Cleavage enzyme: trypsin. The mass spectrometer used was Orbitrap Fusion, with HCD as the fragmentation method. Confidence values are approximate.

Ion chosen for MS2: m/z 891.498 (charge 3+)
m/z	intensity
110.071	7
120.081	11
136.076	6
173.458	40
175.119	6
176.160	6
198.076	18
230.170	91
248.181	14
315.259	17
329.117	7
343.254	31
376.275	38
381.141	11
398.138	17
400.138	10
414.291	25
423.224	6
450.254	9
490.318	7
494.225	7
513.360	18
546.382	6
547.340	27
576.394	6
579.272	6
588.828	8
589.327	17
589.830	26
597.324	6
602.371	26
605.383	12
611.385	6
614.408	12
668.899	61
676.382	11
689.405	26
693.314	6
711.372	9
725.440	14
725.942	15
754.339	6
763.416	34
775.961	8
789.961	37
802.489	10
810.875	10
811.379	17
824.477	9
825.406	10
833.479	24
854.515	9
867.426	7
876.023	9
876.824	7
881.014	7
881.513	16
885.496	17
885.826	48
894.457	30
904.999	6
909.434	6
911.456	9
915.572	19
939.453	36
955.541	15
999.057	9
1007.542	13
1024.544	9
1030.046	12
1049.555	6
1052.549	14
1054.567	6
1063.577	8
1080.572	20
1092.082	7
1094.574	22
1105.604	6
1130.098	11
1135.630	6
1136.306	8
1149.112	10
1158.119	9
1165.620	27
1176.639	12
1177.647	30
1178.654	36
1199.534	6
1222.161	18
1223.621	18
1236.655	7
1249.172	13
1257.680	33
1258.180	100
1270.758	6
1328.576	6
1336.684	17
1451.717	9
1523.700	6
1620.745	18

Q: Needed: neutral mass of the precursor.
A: The value is 2671.472 Da, the product of (m/z − 1.00728) and 3.

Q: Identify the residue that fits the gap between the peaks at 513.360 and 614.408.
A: Between the peaks lies a gap of 101.048, matching threonine (T), for which the residue mass is 101.048.

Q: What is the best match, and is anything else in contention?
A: [+229.1629]-LAVTSYK[+229.1629]DIESLMSEGNK[+229.1629]
Posterior probability: 0.99

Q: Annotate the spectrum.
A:
imm(Y)	136.076
tag ion	230.170
a1+	315.259
b1+	343.254
y1+	376.275
b2+	414.291
y2+	490.318
b3+	513.360
y3+	547.340
b7++	611.385
b4+	614.408
b8++	668.899
y4+	676.382
b9++	725.440
b9++ 13C	725.942
y5+	763.416
b10++	789.961
b11-H2O++	824.477
b11++	833.479
b12-H2O++	881.014
b12-NH3++	881.513
prec-H2O+++	885.496
prec-NH3+++	885.826
y6+	894.457
y12++	904.999
b13++	955.541
b14++	999.057
y7+	1007.542
y14++	1030.046
b15-H2O++	1054.567
b15++	1063.577
y15++	1080.572
b16++	1092.082
y8+	1094.574
y16++	1130.098
b17++	1149.112
y17++	1165.620
y9+	1223.621
y11+	1451.717
Looks chimeric with: [+229.1629]-GYFNNNIPPVEFTQENPFC[+57.0215]R (3+), giving y1+ 175.119, b2+ 450.254, y4+ 579.272, b3+ 597.324, y5+ 693.314, b4+ 711.372, b5+ 825.406, b6+ 939.453, y12+ 1523.700, y13+ 1620.745